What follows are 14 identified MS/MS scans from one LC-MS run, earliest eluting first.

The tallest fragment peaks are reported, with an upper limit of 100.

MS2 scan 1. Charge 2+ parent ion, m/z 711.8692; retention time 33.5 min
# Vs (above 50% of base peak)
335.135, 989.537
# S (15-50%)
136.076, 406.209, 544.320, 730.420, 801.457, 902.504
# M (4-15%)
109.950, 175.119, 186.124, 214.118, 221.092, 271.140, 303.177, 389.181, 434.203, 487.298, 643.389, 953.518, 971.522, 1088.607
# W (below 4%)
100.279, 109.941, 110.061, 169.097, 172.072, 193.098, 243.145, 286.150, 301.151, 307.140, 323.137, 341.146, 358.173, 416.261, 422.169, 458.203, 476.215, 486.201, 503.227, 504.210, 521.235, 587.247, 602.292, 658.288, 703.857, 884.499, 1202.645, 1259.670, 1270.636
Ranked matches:
1. YGNVSTASVGAIQR [very strong]
Theoretical neutral mass: 1421.7263 Da
Precursor neutral mass: 1421.724 Da
Ions assigned:
Y immonium 136.076
int. GN 172.072
y1 175.119
int. NV-CO 186.124
a2 193.098
int. NV 214.118
b2 221.092
int. GNV 271.140
y2-NH3 286.150
int. NVS 301.151
y2 303.177
a3 307.140
b3 335.135
int. GNVS 358.173
a4 406.209
y3 416.261
b4 434.203
y4 487.298
b5-H2O 503.227
b5-NH3 504.210
b5 521.235
y5 544.320
y6 643.389
y7 730.420
y8 801.457
y9-H2O 884.499
y9 902.504
y10-H2O 971.522
y10 989.537
y11 1088.607
y12 1202.645
y13 1259.670

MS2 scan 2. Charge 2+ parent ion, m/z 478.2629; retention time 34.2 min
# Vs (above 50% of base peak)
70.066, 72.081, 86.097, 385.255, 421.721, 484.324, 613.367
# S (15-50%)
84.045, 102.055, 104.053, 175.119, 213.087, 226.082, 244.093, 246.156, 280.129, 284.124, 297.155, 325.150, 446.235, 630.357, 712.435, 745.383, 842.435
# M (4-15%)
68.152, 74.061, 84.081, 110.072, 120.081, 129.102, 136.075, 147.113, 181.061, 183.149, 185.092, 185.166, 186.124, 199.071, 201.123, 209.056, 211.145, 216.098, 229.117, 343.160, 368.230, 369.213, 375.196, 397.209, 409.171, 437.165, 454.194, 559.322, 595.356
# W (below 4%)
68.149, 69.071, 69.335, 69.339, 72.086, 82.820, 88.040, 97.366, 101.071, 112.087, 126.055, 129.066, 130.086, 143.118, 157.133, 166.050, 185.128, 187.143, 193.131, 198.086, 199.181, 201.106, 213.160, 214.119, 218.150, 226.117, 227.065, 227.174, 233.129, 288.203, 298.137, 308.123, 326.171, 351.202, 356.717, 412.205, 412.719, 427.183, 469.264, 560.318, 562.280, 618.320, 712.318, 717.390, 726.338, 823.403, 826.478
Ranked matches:
1. IPDALAEAR [very strong]
Theoretical neutral mass: 954.5134 Da
Precursor neutral mass: 954.511 Da
Ions assigned:
P immonium 70.066
E-H2O immonium 84.045
L/I immonium 86.097
D immonium 88.040
E immonium 102.055
R-NH3 immonium 112.087
y1 175.119
a2 183.149
b2-H2O 193.131
b2 211.145
y2 246.156
int. PDA 284.124
b3 326.171
a4 369.213
y3 375.196
b4 397.209
y8-H2O^2+ 412.719
y8^2+ 421.721
y4 446.235
y5 559.322
y6 630.357
y7 745.383
y8 842.435
Apparently also in the isolation window: ENVEVPLR, charge 2, m/z 478.26; its peaks: b2 244.093, y2 288.203, b3 343.160, y3 385.255, y4 484.324, y5 613.367, y6 712.435, y7 826.478

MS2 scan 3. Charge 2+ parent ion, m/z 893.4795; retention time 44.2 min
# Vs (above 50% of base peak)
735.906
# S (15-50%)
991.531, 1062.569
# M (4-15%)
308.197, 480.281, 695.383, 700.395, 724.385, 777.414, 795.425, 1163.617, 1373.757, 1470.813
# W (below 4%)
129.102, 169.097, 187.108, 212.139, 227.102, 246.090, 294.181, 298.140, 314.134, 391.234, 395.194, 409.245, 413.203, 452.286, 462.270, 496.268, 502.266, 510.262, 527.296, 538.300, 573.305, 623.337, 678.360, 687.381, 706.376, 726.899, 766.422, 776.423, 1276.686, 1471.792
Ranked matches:
1. VSEPPLTAPQAPAPTGPR [very strong]
Theoretical neutral mass: 1784.9421 Da
Precursor neutral mass: 1784.944 Da
Ions assigned:
b2-H2O 169.097
b2 187.108
int. EP 227.102
b3-H2O 298.140
int. PPL 308.197
int. SEP 314.134
b4-H2O 395.194
int. PPLT 409.245
b4 413.203
int. PPLTA 480.281
y10^2+ 496.268
b5 510.262
y5 527.296
y12-H2O^2+ 573.305
b6 623.337
y7-NH3 678.360
y14^2+ 687.381
y7 695.383
b7-H2O 706.376
b7 724.385
y15-H2O^2+ 726.899
y15^2+ 735.906
y8 766.422
b8-H2O 777.414
b8 795.425
y10 991.531
y11 1062.569
y12 1163.617
y13 1276.686
y14 1373.757
y15 1470.813

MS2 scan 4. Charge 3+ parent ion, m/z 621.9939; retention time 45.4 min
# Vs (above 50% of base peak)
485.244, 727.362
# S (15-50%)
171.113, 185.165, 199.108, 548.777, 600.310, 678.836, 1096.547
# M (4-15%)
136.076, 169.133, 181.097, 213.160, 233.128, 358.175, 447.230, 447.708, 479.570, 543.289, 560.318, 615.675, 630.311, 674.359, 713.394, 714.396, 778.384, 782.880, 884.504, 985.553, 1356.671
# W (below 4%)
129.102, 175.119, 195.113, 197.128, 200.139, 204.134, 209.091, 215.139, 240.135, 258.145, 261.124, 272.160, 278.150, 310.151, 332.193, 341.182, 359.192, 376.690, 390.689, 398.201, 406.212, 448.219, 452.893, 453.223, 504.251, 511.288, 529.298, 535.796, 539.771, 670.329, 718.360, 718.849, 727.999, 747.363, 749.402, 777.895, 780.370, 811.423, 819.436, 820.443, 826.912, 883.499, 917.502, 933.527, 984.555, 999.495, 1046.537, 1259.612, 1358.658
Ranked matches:
1. VLPTPPYPSTHNLGTNR [very strong]
Theoretical neutral mass: 1862.9639 Da
Precursor neutral mass: 1862.960 Da
Ions assigned:
Y immonium 136.076
int. LG 171.113
y1 175.119
int. PT-H2O 181.097
a2 185.165
int. PP 195.113
int. PT 199.108
b2 213.160
int. PY-CO 233.128
int. PY 261.124
int. LGT 272.160
int. PPY 358.175
y7^2+ 406.212
y4 447.230
y8-NH3^2+ 448.219
y10-H2O^2+ 539.771
y5-NH3 543.289
y10^2+ 548.777
y5 560.318
y11^2+ 630.311
y12-NH3^2+ 670.329
y6 674.359
y12^2+ 678.836
y13-H2O^2+ 718.360
y13-NH3^2+ 718.849
y13^2+ 727.362
y14^2+ 777.895
y7 811.423
y9 999.495
y10 1096.547
y11 1259.612
y12 1356.671

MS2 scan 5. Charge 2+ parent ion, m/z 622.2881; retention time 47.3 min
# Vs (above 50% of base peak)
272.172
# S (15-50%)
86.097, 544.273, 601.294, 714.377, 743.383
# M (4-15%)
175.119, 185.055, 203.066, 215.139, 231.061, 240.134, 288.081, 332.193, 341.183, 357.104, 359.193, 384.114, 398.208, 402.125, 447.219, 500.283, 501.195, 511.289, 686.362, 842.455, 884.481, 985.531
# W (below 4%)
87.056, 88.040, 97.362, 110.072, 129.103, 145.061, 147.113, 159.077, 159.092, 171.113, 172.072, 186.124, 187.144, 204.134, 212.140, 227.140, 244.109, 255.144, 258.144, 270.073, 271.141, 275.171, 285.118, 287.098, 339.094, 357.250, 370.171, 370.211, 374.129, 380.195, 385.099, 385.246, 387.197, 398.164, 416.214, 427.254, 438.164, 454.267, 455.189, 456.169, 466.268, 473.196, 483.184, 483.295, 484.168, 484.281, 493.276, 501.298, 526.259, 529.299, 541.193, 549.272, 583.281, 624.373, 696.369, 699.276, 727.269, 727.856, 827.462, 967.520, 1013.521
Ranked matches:
1. DDGNVGWIDPR [very strong]
Theoretical neutral mass: 1242.5629 Da
Precursor neutral mass: 1242.562 Da
Ions assigned:
L/I immonium 86.097
N immonium 87.056
a1 88.040
W immonium 159.092
int. GN 172.072
y1 175.119
a2 203.066
b2 231.061
int. GW 244.109
y2-NH3 255.144
b3-H2O 270.073
int. GNV 271.141
y2 272.172
int. DGN 287.098
b3 288.081
y3-NH3 370.171
a4 374.129
b4-H2O 384.114
b4-NH3 385.099
y3 387.197
b4 402.125
a5 473.196
b5-H2O 483.184
b5-NH3 484.168
y4 500.283
b5 501.195
b6-NH3 541.193
y5 686.362
b7-NH3 727.269
y6 743.383
y7 842.455
y9 1013.521

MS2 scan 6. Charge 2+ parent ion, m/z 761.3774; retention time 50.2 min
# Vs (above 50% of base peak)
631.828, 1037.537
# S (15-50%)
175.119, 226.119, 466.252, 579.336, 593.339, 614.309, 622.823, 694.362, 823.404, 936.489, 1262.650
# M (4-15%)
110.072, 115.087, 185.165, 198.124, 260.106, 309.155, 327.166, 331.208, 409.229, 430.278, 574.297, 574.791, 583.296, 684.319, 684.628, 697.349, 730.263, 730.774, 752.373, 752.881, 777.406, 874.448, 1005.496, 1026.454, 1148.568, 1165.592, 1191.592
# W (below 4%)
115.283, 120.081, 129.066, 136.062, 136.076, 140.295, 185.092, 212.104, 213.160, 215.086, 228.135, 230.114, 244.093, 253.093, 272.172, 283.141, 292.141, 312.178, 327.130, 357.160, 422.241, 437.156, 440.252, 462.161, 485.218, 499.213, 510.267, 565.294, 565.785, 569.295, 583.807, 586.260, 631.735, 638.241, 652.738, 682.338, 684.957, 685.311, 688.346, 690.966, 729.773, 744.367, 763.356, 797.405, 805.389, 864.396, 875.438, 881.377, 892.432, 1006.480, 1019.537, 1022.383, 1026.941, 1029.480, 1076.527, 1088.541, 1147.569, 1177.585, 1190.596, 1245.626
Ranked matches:
1. AGMPQTLEDLGPHR [very strong]
Theoretical neutral mass: 1520.7406 Da
Precursor neutral mass: 1520.740 Da
Ions assigned:
H immonium 110.072
b2 129.066
y1 175.119
int. PQ-CO 198.124
int. QT-H2O 212.104
int. PQ 226.119
int. QT 230.114
b3 260.106
int. GPH 292.141
int. PQT-H2O 309.155
y2 312.178
int. PQT 327.166
b4 357.160
y3 409.229
int. PQTL 440.252
y4 466.252
b5 485.218
y9-H2O^2+ 510.267
int. PQTLE 569.295
y10-H2O^2+ 574.297
y10-NH3^2+ 574.791
y5 579.336
y10^2+ 583.296
b6 586.260
y11-H2O^2+ 622.823
y11^2+ 631.828
int. PQTLED 684.319
y12-H2O^2+ 688.346
y6 694.362
y12^2+ 697.349
parent-H2O^2+ 752.373
y7-H2O 805.389
y7 823.404
y8 936.489
y9-H2O 1019.537
y9 1037.537
y10-NH3 1148.568
y10 1165.592
y11-NH3 1245.626
y11 1262.650

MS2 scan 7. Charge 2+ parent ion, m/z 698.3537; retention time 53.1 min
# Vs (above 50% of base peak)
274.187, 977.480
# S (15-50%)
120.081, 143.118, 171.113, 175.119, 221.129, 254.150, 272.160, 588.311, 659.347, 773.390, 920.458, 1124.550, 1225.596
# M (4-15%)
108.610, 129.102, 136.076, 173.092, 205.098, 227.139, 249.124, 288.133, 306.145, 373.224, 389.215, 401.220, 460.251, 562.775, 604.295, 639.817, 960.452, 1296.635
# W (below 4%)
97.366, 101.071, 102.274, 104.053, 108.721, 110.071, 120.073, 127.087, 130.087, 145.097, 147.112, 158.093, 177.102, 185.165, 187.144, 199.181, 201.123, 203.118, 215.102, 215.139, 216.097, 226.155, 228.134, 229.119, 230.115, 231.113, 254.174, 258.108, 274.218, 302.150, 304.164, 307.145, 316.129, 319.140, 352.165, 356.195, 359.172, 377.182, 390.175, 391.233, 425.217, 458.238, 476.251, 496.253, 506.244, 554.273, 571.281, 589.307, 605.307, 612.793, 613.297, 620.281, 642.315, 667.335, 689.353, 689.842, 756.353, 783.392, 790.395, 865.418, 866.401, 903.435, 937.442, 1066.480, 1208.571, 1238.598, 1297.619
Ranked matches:
1. VATFGFNAQADVR [very strong]
Theoretical neutral mass: 1394.6943 Da
Precursor neutral mass: 1394.693 Da
Ions assigned:
Q immonium 101.071
F immonium 120.081
a2 143.118
int. AT-CO 145.097
y1-NH3 158.093
b2 171.113
int. AT 173.092
y1 175.119
int. FG-CO 177.102
int. FG 205.098
int. DV 215.102
int. TF-CO 221.129
int. TF-H2O 231.113
int. TF 249.124
b3-H2O 254.150
b3 272.160
y2 274.187
int. TFG-H2O 288.133
int. TFG 306.145
int. GFN 319.140
int. FGF 352.165
int. ATFG 377.182
y3 389.215
int. GFNA 390.175
b4-H2O 401.220
b5-H2O 458.238
y4 460.251
b5 476.251
y10^2+ 562.775
y5-NH3 571.281
y5 588.311
y11-H2O^2+ 604.295
b6-H2O 605.307
y11^2+ 613.297
y12-H2O^2+ 639.817
y6-NH3 642.315
y6 659.347
parent-H2O^2+ 689.353
parent-NH3^2+ 689.842
y7 773.390
b8-H2O 790.395
y8-NH3 903.435
y8 920.458
y9-NH3 960.452
y9 977.480
y10 1124.550
y11-NH3 1208.571
y11 1225.596
y12 1296.635

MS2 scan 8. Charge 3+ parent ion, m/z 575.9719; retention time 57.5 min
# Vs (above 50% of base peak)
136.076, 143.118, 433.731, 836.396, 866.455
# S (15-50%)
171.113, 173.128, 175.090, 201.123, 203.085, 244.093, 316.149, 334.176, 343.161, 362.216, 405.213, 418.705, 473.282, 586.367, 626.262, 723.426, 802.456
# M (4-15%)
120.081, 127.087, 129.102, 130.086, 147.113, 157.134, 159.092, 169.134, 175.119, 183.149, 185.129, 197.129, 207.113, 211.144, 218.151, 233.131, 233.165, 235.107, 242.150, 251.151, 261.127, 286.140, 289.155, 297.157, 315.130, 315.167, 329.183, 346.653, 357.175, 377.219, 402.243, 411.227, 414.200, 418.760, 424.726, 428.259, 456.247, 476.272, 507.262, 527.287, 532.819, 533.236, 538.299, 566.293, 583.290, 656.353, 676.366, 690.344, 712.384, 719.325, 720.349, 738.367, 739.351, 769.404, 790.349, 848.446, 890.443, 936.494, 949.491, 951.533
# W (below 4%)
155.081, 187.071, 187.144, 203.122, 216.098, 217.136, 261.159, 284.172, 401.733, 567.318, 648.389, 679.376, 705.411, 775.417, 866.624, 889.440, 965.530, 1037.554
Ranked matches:
1. GIYAIGDAVPGPM[+15.9949]LAHK [very strong]
Theoretical neutral mass: 1724.8920 Da
Precursor neutral mass: 1724.894 Da
Ions assigned:
y1-H2O 129.102
y1-NH3 130.086
Y immonium 136.076
a2 143.118
y1 147.113
b2 171.113
int. AIG 242.150
int. GDA 244.093
y2 284.172
int. IGD 286.140
b3 334.176
int. GDAV 343.161
int. AIGD 357.175
a4 377.219
y8-CH4SO^2+ 401.733
b4 405.213
y8^2+ 433.731
int. PGPM[+15.9949]LA 583.290
b7 690.344
y6 712.384
y7 769.404
y8-CH4SO 802.456
y8 866.455
y9 965.530

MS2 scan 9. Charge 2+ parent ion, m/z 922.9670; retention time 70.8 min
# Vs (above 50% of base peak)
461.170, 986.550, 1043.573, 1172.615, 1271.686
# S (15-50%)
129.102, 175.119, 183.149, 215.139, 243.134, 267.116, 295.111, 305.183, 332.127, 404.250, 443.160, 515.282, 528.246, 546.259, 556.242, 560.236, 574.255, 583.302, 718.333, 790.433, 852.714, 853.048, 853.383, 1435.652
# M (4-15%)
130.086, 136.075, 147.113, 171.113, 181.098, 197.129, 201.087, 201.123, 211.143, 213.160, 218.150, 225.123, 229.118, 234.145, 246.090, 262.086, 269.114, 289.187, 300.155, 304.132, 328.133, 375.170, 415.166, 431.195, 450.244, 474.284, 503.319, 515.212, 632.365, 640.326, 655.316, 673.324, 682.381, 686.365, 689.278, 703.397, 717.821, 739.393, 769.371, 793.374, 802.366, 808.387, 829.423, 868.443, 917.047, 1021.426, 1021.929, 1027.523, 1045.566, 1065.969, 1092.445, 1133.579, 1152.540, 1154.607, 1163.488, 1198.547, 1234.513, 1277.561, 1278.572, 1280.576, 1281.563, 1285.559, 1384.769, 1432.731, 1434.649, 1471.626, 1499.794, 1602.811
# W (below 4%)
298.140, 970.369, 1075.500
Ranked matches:
1. EICDIVEGPVSAEVVASK [strong]
Precursor neutral mass: 1843.919 Da
Ions assigned:
y1-H2O 129.102
y1-NH3 130.086
y1 147.113
int. VA 171.113
int. PV 197.129
int. AE 201.087
int. DI-CO 201.123
int. IV 213.160
a2 215.139
b2-H2O 225.123
int. DI 229.118
y2 234.145
b2 243.134
int. AEV 300.155
y3 305.183
b3-H2O 328.133
int. ICD 332.127
y4 404.250
int. CDIV 431.195
b4-H2O 443.160
b4 461.170
y5 503.319
a5 546.259
b5-H2O 556.242
b5 574.255
y6 632.365
b6-H2O 655.316
b6 673.324
y7 703.397
y8 790.433
b7 802.366
y10 986.550
y11 1043.573
y12-H2O 1154.607
y12 1172.615
y13 1271.686
y14 1384.769
y15 1499.794
y16 1602.811

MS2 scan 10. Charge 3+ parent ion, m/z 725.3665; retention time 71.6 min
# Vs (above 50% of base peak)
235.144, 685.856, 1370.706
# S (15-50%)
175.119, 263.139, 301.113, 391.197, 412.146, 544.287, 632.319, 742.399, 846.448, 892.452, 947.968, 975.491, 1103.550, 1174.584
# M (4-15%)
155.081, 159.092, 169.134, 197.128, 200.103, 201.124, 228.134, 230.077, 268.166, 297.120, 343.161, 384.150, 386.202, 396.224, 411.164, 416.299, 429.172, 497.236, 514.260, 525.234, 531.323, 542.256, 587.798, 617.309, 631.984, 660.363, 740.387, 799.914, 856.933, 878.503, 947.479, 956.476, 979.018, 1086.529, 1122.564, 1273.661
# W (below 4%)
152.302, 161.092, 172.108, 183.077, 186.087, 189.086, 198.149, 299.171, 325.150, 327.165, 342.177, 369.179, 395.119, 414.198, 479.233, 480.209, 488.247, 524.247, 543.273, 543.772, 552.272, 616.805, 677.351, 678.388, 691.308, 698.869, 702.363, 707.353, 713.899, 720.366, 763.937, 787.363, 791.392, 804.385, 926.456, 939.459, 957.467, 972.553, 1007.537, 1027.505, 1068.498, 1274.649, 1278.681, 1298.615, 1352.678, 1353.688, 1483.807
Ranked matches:
1. YVQANDLPVAQEWEDLKR [very strong]
Theoretical neutral mass: 2173.0804 Da
Precursor neutral mass: 2173.078 Da
Ions assigned:
W immonium 159.092
int. PV-CO 169.134
int. QA-CO 172.108
y1 175.119
int. AN 186.087
int. PV 197.128
int. QA 200.103
int. VQ 228.134
int. ND 230.077
a2 235.144
b2 263.139
int. PVA 268.166
int. VQA 299.171
int. AND 301.113
int. NDL 343.161
b3 391.197
int. PVAQ 396.224
int. ANDL 414.198
y3 416.299
int. QAND 429.172
y7^2+ 488.247
y4 531.323
y8-H2O^2+ 543.273
y8-NH3^2+ 543.772
y8^2+ 552.272
y9^2+ 587.798
y5 660.363
y11-NH3^2+ 677.351
y11^2+ 685.856
b6 691.308
y12^2+ 742.399
b7-NH3 787.363
y13-NH3^2+ 791.392
y13^2+ 799.914
b7 804.385
y6 846.448
y14^2+ 856.933
y15^2+ 892.452
y16-H2O^2+ 947.479
y16-NH3^2+ 947.968
y16^2+ 956.476
y7-H2O 957.467
y7 975.491
y8-NH3 1086.529
y8 1103.550
y9 1174.584
y10 1273.661
y11-H2O 1352.678
y11-NH3 1353.688
y11 1370.706
y12 1483.807

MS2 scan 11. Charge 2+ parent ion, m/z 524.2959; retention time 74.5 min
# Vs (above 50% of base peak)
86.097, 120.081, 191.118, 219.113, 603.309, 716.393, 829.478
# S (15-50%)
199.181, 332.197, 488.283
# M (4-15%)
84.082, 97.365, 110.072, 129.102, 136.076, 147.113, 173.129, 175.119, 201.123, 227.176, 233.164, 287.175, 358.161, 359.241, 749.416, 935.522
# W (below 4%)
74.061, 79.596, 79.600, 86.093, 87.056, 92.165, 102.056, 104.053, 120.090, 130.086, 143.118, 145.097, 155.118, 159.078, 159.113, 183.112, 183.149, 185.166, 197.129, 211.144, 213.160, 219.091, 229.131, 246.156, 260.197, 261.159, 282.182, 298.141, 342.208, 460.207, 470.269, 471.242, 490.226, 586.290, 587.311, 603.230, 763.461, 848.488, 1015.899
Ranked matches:
1. AFLLDEIAR [very strong]
Theoretical neutral mass: 1046.5760 Da
Precursor neutral mass: 1046.577 Da
Ions assigned:
L/I immonium 86.097
E immonium 102.056
F immonium 120.081
y1 175.119
a2 191.118
int. LL-CO 199.181
b2 219.113
int. LL 227.176
y2-NH3 229.131
int. FL-CO 233.164
y2 246.156
int. FL 261.159
b3 332.197
int. LDE 358.161
y3 359.241
y4-H2O 470.269
int. LLDE 471.242
y4 488.283
y5 603.309
y6 716.393
y7 829.478

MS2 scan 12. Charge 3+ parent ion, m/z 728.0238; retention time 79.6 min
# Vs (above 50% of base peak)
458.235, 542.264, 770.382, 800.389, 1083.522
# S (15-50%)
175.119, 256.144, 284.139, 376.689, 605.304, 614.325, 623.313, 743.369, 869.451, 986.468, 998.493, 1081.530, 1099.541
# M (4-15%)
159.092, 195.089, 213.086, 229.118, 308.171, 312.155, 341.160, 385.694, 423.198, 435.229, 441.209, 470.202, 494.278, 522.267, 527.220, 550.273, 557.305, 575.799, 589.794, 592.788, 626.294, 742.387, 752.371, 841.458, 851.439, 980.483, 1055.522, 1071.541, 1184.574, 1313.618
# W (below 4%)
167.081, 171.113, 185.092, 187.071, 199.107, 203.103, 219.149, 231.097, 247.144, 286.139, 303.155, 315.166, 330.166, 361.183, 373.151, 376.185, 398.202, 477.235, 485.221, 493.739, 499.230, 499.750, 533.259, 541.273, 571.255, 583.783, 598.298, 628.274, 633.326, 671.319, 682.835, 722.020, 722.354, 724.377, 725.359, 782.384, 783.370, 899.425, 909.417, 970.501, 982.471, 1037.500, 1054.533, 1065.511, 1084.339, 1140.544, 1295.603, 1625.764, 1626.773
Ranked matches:
1. HGLDVTFVETPWGEGVPADR [very strong]
Theoretical neutral mass: 2181.0491 Da
Precursor neutral mass: 2181.050 Da
Ions assigned:
W immonium 159.092
int. GL 171.113
y1 175.119
int. GE 187.071
b2 195.089
int. TP 199.107
int. ET-CO 203.103
int. ET-H2O 213.086
int. FV-CO 219.149
int. LD 229.118
int. ET 231.097
int. FV 247.144
int. PW-CO 256.144
int. PW 284.139
int. GLD 286.139
b6-H2O^2+ 303.155
b3 308.171
int. VET-H2O 312.155
int. VET 330.166
int. PWG 341.160
y3 361.183
int. WGE 373.151
int. FVE 376.185
b7-H2O^2+ 376.689
b7^2+ 385.694
b4 423.198
b8^2+ 435.229
y4-NH3 441.209
y4 458.235
int. PWGE 470.202
int. TFVE 477.235
y9-NH3^2+ 485.221
y9^2+ 493.739
b9^2+ 499.750
b5 522.267
y10-H2O^2+ 533.259
b10-H2O^2+ 541.273
y10^2+ 542.264
b10^2+ 550.273
y5 557.305
y11-H2O^2+ 583.783
b11-H2O^2+ 589.794
y11^2+ 592.788
b6-H2O 605.304
y6 614.325
b6 623.313
int. PWGEGV 626.294
b12-H2O^2+ 682.835
parent-H2O^3+ 722.020
parent-NH3^3+ 722.354
y7-H2O 725.359
a7 742.387
y7 743.369
b7-H2O 752.371
b7 770.382
y8-H2O 782.384
y8 800.389
a8 841.458
b8-H2O 851.439
b8 869.451
a9 970.501
b9-H2O 980.483
y9 986.468
b9 998.493
y10-H2O 1065.511
a10 1071.541
b10-H2O 1081.530
y10 1083.522
b10 1099.541
y11 1184.574
y12-H2O 1295.603
y12 1313.618
b15 1625.764
b15 13C 1626.773

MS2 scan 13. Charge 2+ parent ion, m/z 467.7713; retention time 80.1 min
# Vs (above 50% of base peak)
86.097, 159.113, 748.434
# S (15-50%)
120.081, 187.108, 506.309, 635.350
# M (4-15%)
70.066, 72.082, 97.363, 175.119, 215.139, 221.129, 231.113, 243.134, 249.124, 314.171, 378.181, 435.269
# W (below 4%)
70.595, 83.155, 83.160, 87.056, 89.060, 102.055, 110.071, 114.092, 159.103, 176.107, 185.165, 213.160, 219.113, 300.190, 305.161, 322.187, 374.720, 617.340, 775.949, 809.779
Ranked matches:
1. SVLEALFR [very strong]
Theoretical neutral mass: 933.5284 Da
Precursor neutral mass: 933.528 Da
Ions assigned:
V immonium 72.082
L/I immonium 86.097
E immonium 102.055
F immonium 120.081
a2 159.113
y1 175.119
int. VL-CO 185.165
b2 187.108
int. VL 213.160
int. LE-CO 215.139
int. LE 243.134
b3 300.190
y2-NH3 305.161
int. LEA 314.171
y2 322.187
y6^2+ 374.720
y3 435.269
y4 506.309
y5-H2O 617.340
y5 635.350
y6 748.434

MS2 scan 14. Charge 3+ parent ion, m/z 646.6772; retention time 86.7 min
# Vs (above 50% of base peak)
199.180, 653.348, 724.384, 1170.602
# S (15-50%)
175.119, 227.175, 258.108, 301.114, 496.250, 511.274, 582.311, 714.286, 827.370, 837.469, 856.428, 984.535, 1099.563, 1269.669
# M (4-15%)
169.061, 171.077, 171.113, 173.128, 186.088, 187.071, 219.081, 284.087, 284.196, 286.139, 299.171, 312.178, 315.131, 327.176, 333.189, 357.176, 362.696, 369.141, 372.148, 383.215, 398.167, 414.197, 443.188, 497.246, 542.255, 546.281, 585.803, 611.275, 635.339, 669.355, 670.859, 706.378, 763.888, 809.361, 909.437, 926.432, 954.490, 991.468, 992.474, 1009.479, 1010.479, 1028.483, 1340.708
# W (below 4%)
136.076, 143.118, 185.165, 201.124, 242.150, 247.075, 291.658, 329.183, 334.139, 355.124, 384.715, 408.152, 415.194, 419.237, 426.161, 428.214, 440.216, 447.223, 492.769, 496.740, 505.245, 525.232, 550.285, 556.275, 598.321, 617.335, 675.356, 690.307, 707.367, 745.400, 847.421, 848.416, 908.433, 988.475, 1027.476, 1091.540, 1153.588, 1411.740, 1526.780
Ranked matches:
1. IIGQDAAVADFLAAAQAHR [very strong]
Theoretical neutral mass: 1937.0119 Da
Precursor neutral mass: 1937.010 Da
Ions assigned:
int. IG-CO 143.118
int. IG 171.113
y1 175.119
int. GQ 186.088
int. DA 187.071
a2 199.180
b2 227.175
int. AAV 242.150
int. DAA 258.108
b3 284.196
int. VAD 286.139
y5^2+ 291.658
int. IGQ 299.171
int. GQD 301.114
y2 312.178
int. QDA 315.131
y6^2+ 327.176
int. ADF 334.139
int. DAAV 357.176
y7^2+ 362.696
int. GQDA 372.148
y3 383.215
int. IGQD 414.197
y8^2+ 419.237
int. ADFL 447.223
y9^2+ 492.769
y4 511.274
y10^2+ 550.285
y5 582.311
y11^2+ 585.803
b6 598.321
y12^2+ 635.339
y6 653.348
b7 669.355
y13^2+ 670.859
y14^2+ 706.378
y7 724.384
y15^2+ 763.888
y8 837.469
y17-H2O^2+ 847.421
y17^2+ 856.428
b10 954.490
y9 984.535
y10 1099.563
y11 1170.602
y12 1269.669
y13 1340.708
y14 1411.740
y15 1526.780

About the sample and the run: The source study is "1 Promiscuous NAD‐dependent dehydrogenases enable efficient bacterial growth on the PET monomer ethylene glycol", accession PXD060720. Sample: Paracoccus denitrificans SD1. Protein cleavage by trypsin. The instrument was Orbitrap Exploris 480, and the fragmentation method was HCD.